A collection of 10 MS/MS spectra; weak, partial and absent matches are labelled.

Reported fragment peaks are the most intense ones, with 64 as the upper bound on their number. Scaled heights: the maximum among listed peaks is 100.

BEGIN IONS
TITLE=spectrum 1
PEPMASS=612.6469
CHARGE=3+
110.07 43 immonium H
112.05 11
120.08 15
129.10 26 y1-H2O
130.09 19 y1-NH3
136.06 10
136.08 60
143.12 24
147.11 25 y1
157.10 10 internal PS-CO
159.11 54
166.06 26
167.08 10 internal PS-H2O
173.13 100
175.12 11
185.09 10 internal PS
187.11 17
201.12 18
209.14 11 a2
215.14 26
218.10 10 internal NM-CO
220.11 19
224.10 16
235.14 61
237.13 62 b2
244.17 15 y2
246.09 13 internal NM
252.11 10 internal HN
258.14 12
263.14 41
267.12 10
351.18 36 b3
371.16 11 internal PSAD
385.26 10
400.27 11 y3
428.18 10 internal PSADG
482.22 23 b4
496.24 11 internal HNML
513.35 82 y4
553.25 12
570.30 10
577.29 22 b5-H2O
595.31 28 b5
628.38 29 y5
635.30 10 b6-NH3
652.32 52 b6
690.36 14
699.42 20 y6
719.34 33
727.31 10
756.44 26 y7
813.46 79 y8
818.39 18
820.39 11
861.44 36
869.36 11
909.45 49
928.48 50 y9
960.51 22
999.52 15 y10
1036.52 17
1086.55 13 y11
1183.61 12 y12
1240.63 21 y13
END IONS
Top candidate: VHNMLGPSADGGADLRPK at M+1
Confidence: firm, 99%
Theoretical neutral mass: 1833.9156 Da
Share of listed intensity explained: 51%
Cleavages seen: 16 of 17
Precursor neutral mass: 1834.919 Da (M+1 peak)

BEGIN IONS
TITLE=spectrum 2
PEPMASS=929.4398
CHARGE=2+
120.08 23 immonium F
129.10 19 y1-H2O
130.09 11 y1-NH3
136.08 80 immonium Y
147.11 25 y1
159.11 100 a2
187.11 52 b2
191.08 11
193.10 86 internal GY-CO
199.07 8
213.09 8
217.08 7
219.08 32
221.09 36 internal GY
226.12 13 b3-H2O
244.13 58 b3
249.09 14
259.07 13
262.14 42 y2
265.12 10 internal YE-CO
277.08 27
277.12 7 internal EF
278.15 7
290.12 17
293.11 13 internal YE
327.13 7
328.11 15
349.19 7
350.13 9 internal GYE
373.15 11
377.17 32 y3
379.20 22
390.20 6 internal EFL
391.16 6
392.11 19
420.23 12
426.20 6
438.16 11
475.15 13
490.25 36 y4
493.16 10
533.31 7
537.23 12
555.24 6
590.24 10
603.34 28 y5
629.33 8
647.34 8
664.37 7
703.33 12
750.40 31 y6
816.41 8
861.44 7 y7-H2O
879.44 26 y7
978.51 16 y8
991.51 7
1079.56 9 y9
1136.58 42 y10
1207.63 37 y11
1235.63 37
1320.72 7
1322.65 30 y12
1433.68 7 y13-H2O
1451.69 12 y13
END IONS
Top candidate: SVGYEN[+0.9840]AGTVEFLLDDK
Confidence: firm, 99%
Theoretical neutral mass: 1856.8680 Da
Mass error: -1.6 ppm
Share of listed intensity explained: 69%
Cleavages seen: 15 of 16
Precursor neutral mass: 1856.865 Da

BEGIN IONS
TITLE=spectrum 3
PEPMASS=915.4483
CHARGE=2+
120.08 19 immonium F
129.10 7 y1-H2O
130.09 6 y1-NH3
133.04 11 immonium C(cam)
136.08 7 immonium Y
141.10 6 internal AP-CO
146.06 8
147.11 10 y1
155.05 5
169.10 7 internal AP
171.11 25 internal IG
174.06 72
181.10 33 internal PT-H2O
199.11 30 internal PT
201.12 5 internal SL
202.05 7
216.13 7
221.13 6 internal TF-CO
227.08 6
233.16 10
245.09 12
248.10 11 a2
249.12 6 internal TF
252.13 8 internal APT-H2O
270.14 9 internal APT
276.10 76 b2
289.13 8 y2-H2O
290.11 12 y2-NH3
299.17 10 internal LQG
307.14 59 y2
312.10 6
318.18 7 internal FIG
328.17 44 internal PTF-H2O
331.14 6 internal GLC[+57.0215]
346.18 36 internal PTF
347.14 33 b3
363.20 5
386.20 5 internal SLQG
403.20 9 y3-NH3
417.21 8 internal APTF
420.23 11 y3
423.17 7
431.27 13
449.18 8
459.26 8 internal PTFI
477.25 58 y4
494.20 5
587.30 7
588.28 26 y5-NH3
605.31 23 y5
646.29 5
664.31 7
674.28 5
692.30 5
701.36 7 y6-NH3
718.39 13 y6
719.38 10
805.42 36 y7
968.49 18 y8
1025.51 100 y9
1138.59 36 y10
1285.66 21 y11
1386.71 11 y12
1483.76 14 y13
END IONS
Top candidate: GW[+31.9898]APTFIGYSLQGLC[+57.0215]K
Confidence: good, 90%
Theoretical neutral mass: 1828.8818 Da
Mass error: +0.1 ppm
Share of listed intensity explained: 81%
Cleavages seen: 14 of 15
Precursor neutral mass: 1828.882 Da

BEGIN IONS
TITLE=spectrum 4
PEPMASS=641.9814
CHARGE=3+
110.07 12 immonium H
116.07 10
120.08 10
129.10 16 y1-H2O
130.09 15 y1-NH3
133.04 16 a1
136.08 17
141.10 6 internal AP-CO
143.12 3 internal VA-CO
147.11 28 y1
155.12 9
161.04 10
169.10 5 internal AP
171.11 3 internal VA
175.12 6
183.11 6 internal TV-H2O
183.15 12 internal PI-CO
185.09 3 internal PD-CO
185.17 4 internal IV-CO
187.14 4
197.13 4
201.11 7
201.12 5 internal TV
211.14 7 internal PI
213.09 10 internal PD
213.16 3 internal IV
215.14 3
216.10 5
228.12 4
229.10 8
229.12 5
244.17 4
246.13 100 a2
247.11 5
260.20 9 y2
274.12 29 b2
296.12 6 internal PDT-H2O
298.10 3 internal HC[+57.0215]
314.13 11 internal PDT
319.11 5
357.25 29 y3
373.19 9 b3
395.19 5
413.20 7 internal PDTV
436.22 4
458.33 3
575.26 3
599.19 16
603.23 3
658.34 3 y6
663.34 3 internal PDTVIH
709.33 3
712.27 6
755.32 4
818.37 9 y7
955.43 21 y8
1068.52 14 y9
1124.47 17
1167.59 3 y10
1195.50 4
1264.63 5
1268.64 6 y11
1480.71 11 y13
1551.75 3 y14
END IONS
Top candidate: C[+57.0215]IVAPDTVIHC[+57.0215]EGDPIK
Confidence: firm, 99%
Theoretical neutral mass: 1922.9230 Da
Mass error: -0.3 ppm
Share of listed intensity explained: 70%
Cleavages seen: 12 of 16
From protein: vesicle-fusing ATPase (LOC118265900, A0A2H1V392)
Protein positions: 173-189
Precursor neutral mass: 1922.922 Da
Peptide ends: one end was not made by the enzyme

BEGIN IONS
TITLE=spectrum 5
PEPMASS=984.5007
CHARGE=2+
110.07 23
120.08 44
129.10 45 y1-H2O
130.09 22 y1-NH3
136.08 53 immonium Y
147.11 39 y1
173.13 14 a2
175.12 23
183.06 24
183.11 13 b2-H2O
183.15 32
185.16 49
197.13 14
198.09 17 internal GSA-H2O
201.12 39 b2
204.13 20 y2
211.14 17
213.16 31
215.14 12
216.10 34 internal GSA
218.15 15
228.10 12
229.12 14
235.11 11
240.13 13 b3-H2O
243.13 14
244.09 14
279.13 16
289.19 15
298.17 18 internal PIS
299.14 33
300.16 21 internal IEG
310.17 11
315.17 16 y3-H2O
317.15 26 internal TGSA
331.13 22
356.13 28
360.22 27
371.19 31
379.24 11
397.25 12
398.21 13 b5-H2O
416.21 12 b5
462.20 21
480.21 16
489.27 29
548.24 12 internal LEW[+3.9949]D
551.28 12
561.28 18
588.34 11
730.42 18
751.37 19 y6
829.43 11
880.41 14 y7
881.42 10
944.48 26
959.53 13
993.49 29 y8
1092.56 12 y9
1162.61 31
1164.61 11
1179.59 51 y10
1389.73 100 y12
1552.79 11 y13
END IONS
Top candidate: VTGSAYPISVLEW[+3.9949]DIEGK
Confidence: good, 90%
Theoretical neutral mass: 1966.9888 Da
Mass error: -1.0 ppm
Share of listed intensity explained: 46%
Cleavages seen: 10 of 17
Precursor neutral mass: 1966.987 Da

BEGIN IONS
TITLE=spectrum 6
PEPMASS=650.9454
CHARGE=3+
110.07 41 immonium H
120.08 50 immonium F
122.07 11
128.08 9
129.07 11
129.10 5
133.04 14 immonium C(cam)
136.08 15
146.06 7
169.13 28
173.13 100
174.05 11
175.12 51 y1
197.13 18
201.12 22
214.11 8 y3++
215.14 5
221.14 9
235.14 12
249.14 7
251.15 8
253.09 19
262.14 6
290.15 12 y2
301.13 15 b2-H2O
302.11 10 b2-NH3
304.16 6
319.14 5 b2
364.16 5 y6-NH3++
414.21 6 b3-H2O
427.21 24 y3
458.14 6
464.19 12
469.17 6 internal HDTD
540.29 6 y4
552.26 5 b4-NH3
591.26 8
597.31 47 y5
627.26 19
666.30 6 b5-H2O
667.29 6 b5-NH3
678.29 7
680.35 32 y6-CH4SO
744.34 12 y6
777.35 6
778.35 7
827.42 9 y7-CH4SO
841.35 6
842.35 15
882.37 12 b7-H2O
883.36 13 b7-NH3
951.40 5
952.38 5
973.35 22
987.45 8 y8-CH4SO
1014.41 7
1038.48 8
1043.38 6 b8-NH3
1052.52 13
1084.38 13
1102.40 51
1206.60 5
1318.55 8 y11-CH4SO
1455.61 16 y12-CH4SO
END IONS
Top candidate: QW[+3.9949]IHDTDC[+57.0215]FM[+15.9949]GLHDR
Confidence: good, 90%
Theoretical neutral mass: 1949.8149 Da
Mass error: -0.3 ppm
Share of listed intensity explained: 45%
Cleavages seen: 7 of 14
Precursor neutral mass: 1949.814 Da

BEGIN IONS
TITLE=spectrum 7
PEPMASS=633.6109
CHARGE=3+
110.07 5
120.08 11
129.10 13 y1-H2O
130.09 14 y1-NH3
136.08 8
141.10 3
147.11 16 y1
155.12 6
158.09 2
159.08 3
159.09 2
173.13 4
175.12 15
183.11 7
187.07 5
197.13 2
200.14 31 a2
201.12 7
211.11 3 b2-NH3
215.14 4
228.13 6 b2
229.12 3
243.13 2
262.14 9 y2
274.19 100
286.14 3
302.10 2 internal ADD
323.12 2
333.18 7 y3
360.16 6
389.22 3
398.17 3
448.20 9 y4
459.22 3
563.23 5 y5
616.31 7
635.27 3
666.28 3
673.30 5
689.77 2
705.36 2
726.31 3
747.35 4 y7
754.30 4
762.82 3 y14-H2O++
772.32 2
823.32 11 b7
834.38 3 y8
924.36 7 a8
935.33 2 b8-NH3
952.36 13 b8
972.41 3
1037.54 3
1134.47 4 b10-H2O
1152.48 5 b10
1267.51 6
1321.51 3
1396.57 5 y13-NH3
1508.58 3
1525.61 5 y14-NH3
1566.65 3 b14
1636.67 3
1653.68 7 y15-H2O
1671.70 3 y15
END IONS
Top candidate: NLEEAVEELSLADDADK, carrying a calcium ion in place of two protons (+37.947 Da) at an undetermined site
Confidence: good, 90%
From protein: Prefoldin subunit 4 (LOC126910662, A0A2H1VXB2)
Protein positions: 51-67
Precursor neutral mass: 1897.811 Da

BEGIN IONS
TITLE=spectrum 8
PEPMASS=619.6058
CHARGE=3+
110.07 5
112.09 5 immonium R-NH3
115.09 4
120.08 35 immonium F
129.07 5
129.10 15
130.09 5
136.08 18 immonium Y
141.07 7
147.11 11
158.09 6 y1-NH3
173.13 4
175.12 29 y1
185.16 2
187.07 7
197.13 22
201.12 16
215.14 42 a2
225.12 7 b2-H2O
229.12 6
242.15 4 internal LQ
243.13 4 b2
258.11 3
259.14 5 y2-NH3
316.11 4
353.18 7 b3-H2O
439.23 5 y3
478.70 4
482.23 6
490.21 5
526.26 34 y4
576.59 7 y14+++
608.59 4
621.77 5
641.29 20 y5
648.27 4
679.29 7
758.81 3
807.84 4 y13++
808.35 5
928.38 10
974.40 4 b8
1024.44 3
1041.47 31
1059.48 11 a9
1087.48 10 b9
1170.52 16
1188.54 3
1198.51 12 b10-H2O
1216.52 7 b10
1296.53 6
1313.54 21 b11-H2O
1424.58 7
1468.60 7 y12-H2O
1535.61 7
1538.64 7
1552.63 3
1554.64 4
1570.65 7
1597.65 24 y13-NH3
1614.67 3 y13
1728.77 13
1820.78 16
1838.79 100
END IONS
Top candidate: ELQEAFAFLEDSYTR + a calcium ion in place of two protons (+37.947 Da) (site open)
Confidence: good, 90%
Precursor neutral mass: 1855.796 Da

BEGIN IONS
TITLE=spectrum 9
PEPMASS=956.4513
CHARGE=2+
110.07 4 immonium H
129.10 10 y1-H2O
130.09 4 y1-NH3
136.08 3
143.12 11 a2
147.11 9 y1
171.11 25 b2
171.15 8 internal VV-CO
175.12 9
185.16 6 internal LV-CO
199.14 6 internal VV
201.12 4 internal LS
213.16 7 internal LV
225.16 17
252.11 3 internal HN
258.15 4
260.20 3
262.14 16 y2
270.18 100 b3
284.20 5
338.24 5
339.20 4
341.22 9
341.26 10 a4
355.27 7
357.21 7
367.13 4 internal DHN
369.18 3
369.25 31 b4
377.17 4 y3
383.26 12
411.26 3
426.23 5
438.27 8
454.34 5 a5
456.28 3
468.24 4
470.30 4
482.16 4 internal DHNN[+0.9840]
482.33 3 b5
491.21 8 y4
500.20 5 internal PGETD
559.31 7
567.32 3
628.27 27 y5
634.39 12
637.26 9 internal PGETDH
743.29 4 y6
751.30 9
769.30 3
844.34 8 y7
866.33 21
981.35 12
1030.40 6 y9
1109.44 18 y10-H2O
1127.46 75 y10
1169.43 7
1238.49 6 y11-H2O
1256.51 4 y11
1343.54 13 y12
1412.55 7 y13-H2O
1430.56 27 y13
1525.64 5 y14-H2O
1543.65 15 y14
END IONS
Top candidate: GLVVLSSEPGETDHNN[+0.9840]DK
Confidence: firm, 98%
Theoretical neutral mass: 1910.8858 Da
Mass error: +1.2 ppm
Share of listed intensity explained: 73%
Cleavages seen: 15 of 17
Precursor neutral mass: 1910.888 Da

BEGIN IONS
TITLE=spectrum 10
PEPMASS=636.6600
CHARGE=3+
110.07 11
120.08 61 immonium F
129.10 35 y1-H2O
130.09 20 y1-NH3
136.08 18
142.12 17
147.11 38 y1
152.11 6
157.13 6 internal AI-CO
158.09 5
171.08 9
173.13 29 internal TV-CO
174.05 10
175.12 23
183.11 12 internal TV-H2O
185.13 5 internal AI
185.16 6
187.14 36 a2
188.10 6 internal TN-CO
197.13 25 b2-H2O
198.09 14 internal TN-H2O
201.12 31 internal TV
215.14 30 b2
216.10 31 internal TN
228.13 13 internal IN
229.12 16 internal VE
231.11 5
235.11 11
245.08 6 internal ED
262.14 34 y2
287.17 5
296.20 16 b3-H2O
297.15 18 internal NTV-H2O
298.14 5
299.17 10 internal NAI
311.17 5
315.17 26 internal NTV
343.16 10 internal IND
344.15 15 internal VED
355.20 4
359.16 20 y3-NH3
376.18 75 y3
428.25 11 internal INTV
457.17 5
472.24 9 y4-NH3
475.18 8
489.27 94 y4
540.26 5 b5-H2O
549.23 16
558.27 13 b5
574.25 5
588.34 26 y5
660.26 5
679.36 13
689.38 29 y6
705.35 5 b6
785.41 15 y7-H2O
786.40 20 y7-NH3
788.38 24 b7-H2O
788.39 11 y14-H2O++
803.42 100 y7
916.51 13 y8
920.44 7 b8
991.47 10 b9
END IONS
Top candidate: LTVEDFTNAINTVINDK at M+1
Confidence: fair, 75%
Also possible: LTVEDFTN[+0.9840]AINTVINDK (speculative, 15%)
Deamidation and a 13C precursor both add about 1 Da.
Precursor neutral mass: 1906.958 Da (M+1 peak)

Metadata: The study covers Spodoptera frugiperda and Trichoplusia ni. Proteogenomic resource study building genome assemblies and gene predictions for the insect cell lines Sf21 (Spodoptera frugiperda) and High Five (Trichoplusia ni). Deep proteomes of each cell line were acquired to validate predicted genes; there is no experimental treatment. The digest was prepared with trypsin. The peak lists were processed by MaxQuant, which moves fragments of known charge to their 1+ m/z.